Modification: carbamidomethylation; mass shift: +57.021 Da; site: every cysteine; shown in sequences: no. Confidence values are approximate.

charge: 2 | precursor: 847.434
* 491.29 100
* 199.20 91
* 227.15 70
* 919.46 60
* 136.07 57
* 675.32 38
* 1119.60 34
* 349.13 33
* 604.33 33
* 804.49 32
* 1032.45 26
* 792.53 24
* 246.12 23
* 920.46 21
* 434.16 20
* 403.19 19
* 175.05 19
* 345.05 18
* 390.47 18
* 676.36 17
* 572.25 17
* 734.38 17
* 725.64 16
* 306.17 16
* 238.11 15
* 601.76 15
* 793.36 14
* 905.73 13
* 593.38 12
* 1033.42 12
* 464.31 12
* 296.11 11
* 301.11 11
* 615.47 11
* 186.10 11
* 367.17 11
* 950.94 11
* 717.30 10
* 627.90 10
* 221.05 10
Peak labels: 175.05 = y1 +R, 306.17 = y2 +M, 434.16 = y3 +Q, 491.29 = y4 +G, 604.33 = y5 +I, 675.32 = y6 +A, 804.49 = y7 +E, 403.19 = y7++, 919.46 = y8 +D, 1032.45 = y9 +L, 1119.60 = y10 +S, 734.38 = y13++ +YGQ, 227.15 = b2 +LI, 615.47 = y11-H2O++, 199.20 = a2, 136.07 = Y immonium, 676.36 = y6 M+1, 920.46 = y8 M+1, 1033.42 = y9 M+1
Peptide: LIYGQSLDEAIGQMR
Estimated probability: 0.99
Calculated monoisotopic mass: 1692.8505 Da | Intensity explained: 69% | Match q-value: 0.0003 | Neutral mass: 1692.853 Da | Residues the ladder does not order: Y3-Q5

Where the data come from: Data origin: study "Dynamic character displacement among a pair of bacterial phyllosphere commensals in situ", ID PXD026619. Species in the dataset: Rhizobium sp. Leaf68 and Sphingomonas sp. Leaf257. Protein digestion was performed with trypsin. Precursors were fragmented using HCD; instrument: Orbitrap Fusion. MS2 resolution: low (0.5 m/z tolerance).